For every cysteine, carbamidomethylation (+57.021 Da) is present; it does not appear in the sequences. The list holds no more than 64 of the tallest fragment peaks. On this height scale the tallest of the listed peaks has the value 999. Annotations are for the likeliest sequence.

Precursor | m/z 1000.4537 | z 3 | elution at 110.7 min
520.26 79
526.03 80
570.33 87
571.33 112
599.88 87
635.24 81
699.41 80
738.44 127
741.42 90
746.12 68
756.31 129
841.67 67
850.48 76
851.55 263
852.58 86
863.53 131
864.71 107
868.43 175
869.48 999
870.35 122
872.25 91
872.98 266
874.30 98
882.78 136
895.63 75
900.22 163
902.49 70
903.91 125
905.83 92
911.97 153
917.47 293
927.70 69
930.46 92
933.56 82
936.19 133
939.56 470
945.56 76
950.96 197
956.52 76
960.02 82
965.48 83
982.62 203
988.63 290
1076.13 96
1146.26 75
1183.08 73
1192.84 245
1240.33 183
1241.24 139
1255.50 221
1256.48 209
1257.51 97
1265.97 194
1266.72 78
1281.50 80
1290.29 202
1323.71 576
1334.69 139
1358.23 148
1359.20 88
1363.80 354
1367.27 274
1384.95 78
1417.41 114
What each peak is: {"1323.71": "b22^2", "939.56": "b24-H2O^3", "1363.80": "y23^2", "1367.27": "b23^2", "1192.84": "b20^2", "1290.29": "y22^2", "1265.97": "b21^2", "911.97": "b16-H2O^2 or b23^3", "1358.23": "b23-H2O^2", "863.53": "b15-H2O^2", "874.30": "y7", "1076.13": "y18^2", "635.24": "b5", "520.26": "b4", "945.56": "b24^3", "1183.08": "y20^2"}
Leading candidate: SWFVDDVEVHTAQTQPREEQ[Deamidated]FN[Deamidated]STF (toss-up, 60%); else SWFVDDVEVHTAQTQ[Deamidated]PREEQFN[Deamidated]STF (long shot, 10%); else SWFVDDVEVHTAQ[Deamidated]TQPREEQFN[Deamidated]STF (long shot, 10%); else SWFVDDVEVHTAQTQ[Deamidated]PREEQ[Deamidated]FNSTF (long shot, 5%)
The site of the modification is ambiguous.
Observed mass: 2998.339 Da

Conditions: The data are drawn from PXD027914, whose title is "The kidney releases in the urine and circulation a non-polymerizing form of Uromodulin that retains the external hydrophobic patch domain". Sample: Homo sapiens. Recorded for this sample: method: Orbitrap Fusion Lumos, chymotrypsin digest, CID. The peptides come from proteins digested with chymotrypsin. How were the ions fragmented? By CID. Expect fragment mass errors of up to 0.5 m/z.